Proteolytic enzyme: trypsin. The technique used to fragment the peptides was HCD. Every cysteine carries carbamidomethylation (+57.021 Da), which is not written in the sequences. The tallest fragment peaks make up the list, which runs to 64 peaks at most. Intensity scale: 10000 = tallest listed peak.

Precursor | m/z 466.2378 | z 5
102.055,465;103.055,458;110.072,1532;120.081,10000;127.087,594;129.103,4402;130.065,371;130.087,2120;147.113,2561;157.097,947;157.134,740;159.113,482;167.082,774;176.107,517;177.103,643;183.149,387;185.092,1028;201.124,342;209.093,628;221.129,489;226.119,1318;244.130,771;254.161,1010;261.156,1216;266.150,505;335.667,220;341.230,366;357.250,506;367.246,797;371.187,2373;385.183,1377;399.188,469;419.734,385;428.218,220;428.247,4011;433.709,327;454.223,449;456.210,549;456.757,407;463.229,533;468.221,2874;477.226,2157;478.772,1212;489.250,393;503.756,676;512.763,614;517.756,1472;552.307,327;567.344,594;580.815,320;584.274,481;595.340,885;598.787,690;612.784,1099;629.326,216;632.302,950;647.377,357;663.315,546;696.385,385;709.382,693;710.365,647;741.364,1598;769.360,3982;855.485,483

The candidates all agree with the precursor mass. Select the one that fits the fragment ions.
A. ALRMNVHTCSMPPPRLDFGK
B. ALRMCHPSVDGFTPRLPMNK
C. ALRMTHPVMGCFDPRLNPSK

ALRMCHPSVDGFTPRLPMNK, labeled B.

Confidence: 0.99
Interpreted peaks: 110.07 is immonium H, 120.08 is immonium F, 129.10 is y1-18, 130.09 is y1-17, 147.11 is y1, 157.10 is internal PS-28, 157.13 is a2, 167.08 is internal PS-18, 185.09 is internal PS, 244.13 is y2-17, 254.16 is internal PR, 261.16 is y2, 341.23 is b3, 367.25 is internal PRL, 385.18 is b6^2+, 399.19 is internal PSVD, 419.73 is y7-17^2+, 428.25 is y7^2+, 433.71 is b7^2+, 456.21 is internal PSVDG, 468.22 is b8-18^2+, 477.23 is b8^2+, 478.77 is y8^2+, 489.25 is y4, 517.76 is b9-18^2+, 552.31 is y9^2+, 580.82 is y10^2+, 584.27 is b10^2+, 595.34 is internal PRLPM, 612.78 is b11^2+, 629.33 is y11-18^2+, 632.30 is b5, 709.38 is internal PRLPMN, 741.36 is a6, 769.36 is b6, 855.49 is y7